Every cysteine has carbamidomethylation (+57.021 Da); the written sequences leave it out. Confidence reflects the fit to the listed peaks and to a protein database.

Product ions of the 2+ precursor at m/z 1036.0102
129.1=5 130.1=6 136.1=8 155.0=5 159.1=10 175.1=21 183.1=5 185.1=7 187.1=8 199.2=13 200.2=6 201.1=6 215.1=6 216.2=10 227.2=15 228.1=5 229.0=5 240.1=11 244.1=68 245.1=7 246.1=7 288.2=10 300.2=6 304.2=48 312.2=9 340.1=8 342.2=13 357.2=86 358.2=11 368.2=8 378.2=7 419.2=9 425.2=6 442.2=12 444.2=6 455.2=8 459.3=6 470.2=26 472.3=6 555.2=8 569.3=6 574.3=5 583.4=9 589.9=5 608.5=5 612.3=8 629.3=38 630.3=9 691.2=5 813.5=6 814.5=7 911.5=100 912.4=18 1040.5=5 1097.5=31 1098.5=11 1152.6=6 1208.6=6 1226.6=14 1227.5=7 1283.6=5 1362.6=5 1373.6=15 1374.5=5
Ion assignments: y1 at 175.1; y2 at 304.2; y3 at 419.2; y5 at 629.3; y7 at 814.5; y8 at 911.5; y9 at 1040.5; y10 at 1097.5; y11 at 1226.6; y12 at 1373.6; b2 at 244.1; b3 at 357.2; b4 at 470.2; b5 at 583.4; y5-NH3 at 612.3; y11-H2O at 1208.6; a2 at 216.2; a4 at 442.2; W immonium at 159.1; b3 13C at 358.2; y5 13C at 630.3; y8 13C at 912.4; y10 13C at 1098.5; y11 13C at 1227.5; y12 13C at 1374.5
Best candidate: GWLLIDFEGEPGQPLDER - high
Modifications: none
Formula: C94H139N23O30
Calculated monoisotopic mass: 2070.0058 Da
Precursor error: +0.0 ppm
Explained intensity: 68%
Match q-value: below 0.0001
Taxon: Mycolicibacterium smegmatis

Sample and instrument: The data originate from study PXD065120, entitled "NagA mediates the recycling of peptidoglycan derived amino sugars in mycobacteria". The analysed material came from Mycolicibacterium smegmatis. Sample details: material: whole cells; medium: Middlebrook 7H9; time: mid-exponential phase (OD600 0.8); genotype: nagA deletion mutant. The sample was digested using trypsin. Instrument for these spectra: Orbitrap Fusion. Fragment tolerance: 0.5 m/z.